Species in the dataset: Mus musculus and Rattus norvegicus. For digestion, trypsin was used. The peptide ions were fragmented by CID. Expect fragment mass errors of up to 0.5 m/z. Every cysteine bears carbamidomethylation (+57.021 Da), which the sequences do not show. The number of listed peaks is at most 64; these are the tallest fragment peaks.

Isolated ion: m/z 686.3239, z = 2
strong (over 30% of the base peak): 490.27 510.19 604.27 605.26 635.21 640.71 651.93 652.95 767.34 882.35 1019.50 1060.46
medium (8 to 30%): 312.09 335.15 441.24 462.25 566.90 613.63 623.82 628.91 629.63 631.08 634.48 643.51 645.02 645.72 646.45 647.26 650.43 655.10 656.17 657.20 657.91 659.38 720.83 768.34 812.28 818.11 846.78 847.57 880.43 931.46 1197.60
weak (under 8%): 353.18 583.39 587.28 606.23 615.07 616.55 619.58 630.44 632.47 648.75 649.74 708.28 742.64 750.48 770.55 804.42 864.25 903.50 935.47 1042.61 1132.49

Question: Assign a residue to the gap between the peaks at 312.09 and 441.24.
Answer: Subtraction gives 129.15, which matches the residue mass of glutamate (E) (129.04).

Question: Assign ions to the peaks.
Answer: 312.09 [y2 +HR] | 441.24 [y3 +E] | 604.27 [y4 +Y] | 767.34 [y5 +Y] | 882.35 [y6 +D] | 1019.50 [y7 +H] | 510.19 [y7^2] | 1132.49 [y8 +I] | 566.90 [y8^2] | 631.08 [y9^2 +K] | 353.18 [b3 +[Gln->pyro-Glu]-QKI] | 490.27 [b4 +H] | 605.26 [b5 +D] | 931.46 [b7 +YY] | 1060.46 [b8 +E] | 1197.60 [b9 +H] | 864.25 [y6-H2O] | 335.15 [b3-H2O] | 462.25 [a4] | 903.50 [a7] | 606.23 [b5 isotope]

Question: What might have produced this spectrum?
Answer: {"[Gln->pyro-Glu]-QKIHDYYEHR": 0.99}